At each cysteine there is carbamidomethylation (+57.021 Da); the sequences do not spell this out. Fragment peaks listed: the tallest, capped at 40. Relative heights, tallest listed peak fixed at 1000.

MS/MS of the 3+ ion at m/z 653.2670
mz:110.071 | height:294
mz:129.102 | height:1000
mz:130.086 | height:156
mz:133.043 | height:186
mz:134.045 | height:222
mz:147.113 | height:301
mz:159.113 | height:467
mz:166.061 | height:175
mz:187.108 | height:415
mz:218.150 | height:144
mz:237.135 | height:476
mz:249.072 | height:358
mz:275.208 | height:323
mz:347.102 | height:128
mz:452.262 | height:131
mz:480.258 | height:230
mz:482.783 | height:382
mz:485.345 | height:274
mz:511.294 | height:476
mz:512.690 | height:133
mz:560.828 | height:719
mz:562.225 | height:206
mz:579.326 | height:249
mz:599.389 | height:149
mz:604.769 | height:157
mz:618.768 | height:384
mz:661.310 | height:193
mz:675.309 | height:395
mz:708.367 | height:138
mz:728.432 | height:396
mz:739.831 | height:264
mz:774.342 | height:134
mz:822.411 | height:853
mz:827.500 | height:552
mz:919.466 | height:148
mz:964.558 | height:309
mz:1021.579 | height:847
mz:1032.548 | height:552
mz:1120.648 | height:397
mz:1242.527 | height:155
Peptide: not identified

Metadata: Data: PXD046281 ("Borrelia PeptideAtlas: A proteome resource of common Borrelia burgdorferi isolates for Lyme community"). Source organism: Borreliella burgdorferi. Sample details: run type: fraction series; strain: B31-5A4; extract: total proteome, high pH reversed-phase fractionation; fraction: fraction 7.